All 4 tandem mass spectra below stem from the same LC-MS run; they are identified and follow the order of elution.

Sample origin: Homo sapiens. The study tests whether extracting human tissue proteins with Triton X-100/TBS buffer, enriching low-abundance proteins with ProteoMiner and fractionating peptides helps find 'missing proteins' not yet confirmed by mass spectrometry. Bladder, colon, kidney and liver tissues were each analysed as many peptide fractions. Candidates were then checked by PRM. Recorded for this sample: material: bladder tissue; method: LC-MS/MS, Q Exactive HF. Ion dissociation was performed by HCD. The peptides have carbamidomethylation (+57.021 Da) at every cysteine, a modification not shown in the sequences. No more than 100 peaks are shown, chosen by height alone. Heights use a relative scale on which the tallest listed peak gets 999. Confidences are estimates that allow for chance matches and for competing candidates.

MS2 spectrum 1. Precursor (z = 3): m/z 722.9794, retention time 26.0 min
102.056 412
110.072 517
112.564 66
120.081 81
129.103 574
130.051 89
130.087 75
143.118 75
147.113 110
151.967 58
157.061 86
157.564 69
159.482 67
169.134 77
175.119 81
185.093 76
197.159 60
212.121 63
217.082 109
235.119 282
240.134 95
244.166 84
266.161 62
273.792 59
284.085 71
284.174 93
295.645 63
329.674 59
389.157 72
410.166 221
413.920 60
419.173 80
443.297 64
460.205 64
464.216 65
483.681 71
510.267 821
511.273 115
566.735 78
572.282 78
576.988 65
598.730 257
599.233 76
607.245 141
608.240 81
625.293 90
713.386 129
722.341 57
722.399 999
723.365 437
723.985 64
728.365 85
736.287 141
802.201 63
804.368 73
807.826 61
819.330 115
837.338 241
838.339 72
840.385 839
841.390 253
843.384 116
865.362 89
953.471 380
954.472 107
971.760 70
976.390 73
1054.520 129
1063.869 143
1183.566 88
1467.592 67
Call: HPEDQETM(+15.99)ETISQDPEHK
Match confidence: very high, 99%
Organism: Homo sapiens
Fragment assignments: 147.113 = y1 | 284.174 = y2 | 510.267 = y4 | 625.293 = y5 | 840.385 = y7 | 953.471 = y8 | 1054.520 = y9 | 1183.566 = y10 | 235.119 = b2 | 607.245 = b5 | 736.287 = b6 | 837.338 = b7 | 419.173 = b7^2 | 129.103 = y1-H2O | 130.087 = y1-NH3 | 266.161 = y2-H2O | 819.330 = b7-H2O | 410.166 = b7-H2O^2 | 483.681 = b8-H2O^2 | 598.730 = b10-H2O^2 | 599.233 = internal PEDQE | 102.056 = E immonium | 110.072 = H immonium | 511.273 = y4 M+1 | 838.339 = b7 M+1 | 841.390 = y7 M+1 | 954.472 = y8 M+1

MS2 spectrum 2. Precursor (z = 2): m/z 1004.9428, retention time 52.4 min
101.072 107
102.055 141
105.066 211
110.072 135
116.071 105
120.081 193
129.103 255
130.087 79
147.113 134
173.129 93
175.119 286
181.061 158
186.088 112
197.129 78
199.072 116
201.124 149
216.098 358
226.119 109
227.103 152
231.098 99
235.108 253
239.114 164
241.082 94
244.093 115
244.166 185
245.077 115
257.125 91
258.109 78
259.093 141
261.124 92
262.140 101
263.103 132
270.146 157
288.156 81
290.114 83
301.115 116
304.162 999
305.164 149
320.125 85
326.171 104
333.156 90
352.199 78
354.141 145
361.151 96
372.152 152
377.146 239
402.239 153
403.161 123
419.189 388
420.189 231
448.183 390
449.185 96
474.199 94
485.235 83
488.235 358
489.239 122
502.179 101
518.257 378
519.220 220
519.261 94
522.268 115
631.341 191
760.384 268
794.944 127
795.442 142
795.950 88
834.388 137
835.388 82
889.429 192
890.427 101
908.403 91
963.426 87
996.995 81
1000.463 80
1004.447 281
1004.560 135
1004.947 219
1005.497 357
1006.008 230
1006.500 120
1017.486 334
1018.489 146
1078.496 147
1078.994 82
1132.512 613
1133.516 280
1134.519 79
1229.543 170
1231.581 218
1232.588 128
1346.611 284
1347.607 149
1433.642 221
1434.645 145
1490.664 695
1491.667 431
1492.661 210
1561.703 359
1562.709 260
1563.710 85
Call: DFGGAAGSDVDQEEIVDER
Match confidence: very high, 99%
Organism: Homo sapiens
Fragment assignments: 175.119 = y1 | 304.162 = y2 | 419.189 = y3 | 518.257 = y4 | 631.341 = y5 | 760.384 = y6 | 889.429 = y7 | 1017.486 = y8 | 1132.512 = y9 | 1231.581 = y10 | 1346.611 = y11 | 1433.642 = y12 | 1490.664 = y13 | 1561.703 = y14 | 263.103 = b2 | 320.125 = b3 | 377.146 = b4 | 448.183 = b5 | 519.220 = b6 | 1000.463 = y8-NH3 | 235.108 = a2 | 420.189 = a5 | 1004.947 = prec^2 | 186.088 = internal GGA | 216.098 = internal AGS | 231.098 = internal EE-CO | 241.082 = internal EE-H2O | 244.093 = internal DQ | 245.077 = internal DE | 257.125 = internal GGAA | 258.109 = internal QE | 259.093 = internal EE | 333.156 = internal FGGA | 502.179 = internal DQEE | 101.072 = Q immonium | 102.055 = E immonium | 120.081 = F immonium | 305.164 = y2 M+1 | 449.185 = b5 M+1 | 519.261 = y4 M+1 | 890.427 = y7 M+1 | 1018.489 = y8 M+1 | 1133.516 = y9 M+1 | 1134.519 = y9 M+2 | 1232.588 = y10 M+1 | 1347.607 = y11 M+1 | 1434.645 = y12 M+1 | 1491.667 = y13 M+1 | 1492.661 = y13 M+2 | 1562.709 = y14 M+1 | 1563.710 = y14 M+2

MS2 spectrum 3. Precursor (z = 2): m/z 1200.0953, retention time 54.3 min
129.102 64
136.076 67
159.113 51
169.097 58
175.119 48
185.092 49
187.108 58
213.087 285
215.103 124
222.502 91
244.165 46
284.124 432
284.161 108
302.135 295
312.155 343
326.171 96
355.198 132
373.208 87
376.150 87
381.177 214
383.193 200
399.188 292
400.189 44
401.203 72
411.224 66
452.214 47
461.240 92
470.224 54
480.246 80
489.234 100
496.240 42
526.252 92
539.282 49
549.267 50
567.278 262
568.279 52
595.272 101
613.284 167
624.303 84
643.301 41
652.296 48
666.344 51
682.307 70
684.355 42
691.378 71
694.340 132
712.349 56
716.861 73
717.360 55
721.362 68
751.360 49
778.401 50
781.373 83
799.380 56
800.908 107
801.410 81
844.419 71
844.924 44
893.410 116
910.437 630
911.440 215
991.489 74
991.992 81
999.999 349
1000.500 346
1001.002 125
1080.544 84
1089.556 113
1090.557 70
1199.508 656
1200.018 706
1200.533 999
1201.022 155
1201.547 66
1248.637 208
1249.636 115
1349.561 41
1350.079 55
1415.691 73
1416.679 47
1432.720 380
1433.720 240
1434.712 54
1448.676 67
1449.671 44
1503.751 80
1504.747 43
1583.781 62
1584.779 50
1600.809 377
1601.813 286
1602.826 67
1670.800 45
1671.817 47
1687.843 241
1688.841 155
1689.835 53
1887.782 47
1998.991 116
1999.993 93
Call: VDSVPDVSPAPSPAGIPHGSQTIGN
Match confidence: very high, 99%
Organism: Homo sapiens
Fragment assignments: 910.437 = y9 | 1080.544 = y11 | 1248.637 = y13 | 1432.720 = y15 | 716.861 = y15^2 | 1503.751 = y16 | 1600.809 = y17 | 800.908 = y17^2 | 1687.843 = y18 | 844.419 = y18^2 | 1998.991 = y21 | 999.999 = y21^2 | 215.103 = b2 | 302.135 = b3 | 401.203 = b4 | 613.284 = b6 | 712.349 = b7 | 799.380 = b8 | 893.410 = y9-NH3 | 1415.691 = y15-NH3 | 1583.781 = y17-NH3 | 1670.800 = y18-NH3 | 991.489 = y21-NH3^2 | 284.124 = b3-H2O | 383.193 = b4-H2O | 480.246 = b5-H2O | 595.272 = b6-H2O | 694.340 = b7-H2O | 781.373 = b8-H2O | 187.108 = a2 | 373.208 = a4 | 684.355 = a7 | 169.097 = internal PA | 185.092 = internal SP | 213.087 = internal PD | 284.161 = internal SVP | 312.155 = internal VPD | 355.198 = internal VSPA | 399.188 = internal DSVP | 411.224 = internal VPDV | 496.240 = internal PDVSP | 567.278 = internal PDVSPA | 400.189 = internal DSVP M+1 | 568.279 = internal PDVSPA M+1 | 717.360 = y15^2 M+1 | 801.410 = y17^2 M+1 | 844.924 = y18^2 M+1 | 911.440 = y9 M+1 | 991.992 = y21-NH3^2 M+1 | 1000.500 = y21^2 M+1 | 1001.002 = y21^2 M+2 | 1249.636 = y13 M+1 | 1433.720 = y15 M+1 | 1434.712 = y15 M+2 | 1504.747 = y16 M+1 | 1584.779 = y17-NH3 M+1 | 1601.813 = y17 M+1 | 1602.826 = y17 M+2 | 1671.817 = y18-NH3 M+1 | 1688.841 = y18 M+1 | 1689.835 = y18 M+2 | 1999.993 = y21 M+1

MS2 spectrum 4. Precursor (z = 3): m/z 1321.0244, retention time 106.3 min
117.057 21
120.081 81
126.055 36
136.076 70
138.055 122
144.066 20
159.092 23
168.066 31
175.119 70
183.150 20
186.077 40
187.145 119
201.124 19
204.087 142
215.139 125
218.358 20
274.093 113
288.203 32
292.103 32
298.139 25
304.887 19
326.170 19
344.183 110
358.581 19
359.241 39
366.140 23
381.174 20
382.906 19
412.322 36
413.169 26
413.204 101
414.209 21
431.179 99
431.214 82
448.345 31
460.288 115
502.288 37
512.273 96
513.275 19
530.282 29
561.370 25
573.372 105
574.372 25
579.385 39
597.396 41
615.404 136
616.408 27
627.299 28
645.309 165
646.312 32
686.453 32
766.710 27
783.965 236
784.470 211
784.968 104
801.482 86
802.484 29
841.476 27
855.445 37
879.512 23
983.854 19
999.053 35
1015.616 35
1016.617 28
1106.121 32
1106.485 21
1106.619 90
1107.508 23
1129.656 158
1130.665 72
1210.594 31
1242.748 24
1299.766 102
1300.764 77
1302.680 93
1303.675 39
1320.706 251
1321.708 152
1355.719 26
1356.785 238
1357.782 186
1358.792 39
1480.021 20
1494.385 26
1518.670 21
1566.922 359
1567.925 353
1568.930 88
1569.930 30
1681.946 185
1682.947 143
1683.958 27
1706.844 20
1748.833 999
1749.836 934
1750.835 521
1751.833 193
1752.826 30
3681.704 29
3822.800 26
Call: (+42.01)-GARICYIFHETFGRTLESVDPLGGLNTIDILTAIR
Match confidence: very high, 99%
Organism: Homo sapiens
Fragment assignments: 175.119 = y1 | 288.203 = y2 | 359.241 = y3 | 460.288 = y4 | 573.372 = y5 | 686.453 = y6 | 801.482 = y7 | 1015.616 = y9 | 1129.656 = y10 | 1242.748 = y11 | 1299.766 = y12 | 1356.785 = y13 | 1566.922 = y15 | 783.965 = y15^2 | 1681.946 = y16 | 841.476 = y16^2 | 999.053 = y19^2 | 1106.121 = y21^2 | 645.309 = b10^2 | 326.170 = internal DPL | 344.183 = internal TLE | 431.179 = internal ESVD | 431.214 = internal TLES | 120.081 = F immonium | 136.076 = Y immonium | 574.372 = y5 M+1 | 784.470 = y15^2 M+1 | 784.968 = y15^2 M+2 | 802.484 = y7 M+1 | 1016.617 = y9 M+1 | 1130.665 = y10 M+1 | 1300.764 = y12 M+1 | 1357.782 = y13 M+1 | 1358.792 = y13 M+2 | 1567.925 = y15 M+1 | 1568.930 = y15 M+2 | 1569.930 = y15 M+3 | 1682.947 = y16 M+1 | 1683.958 = y16 M+2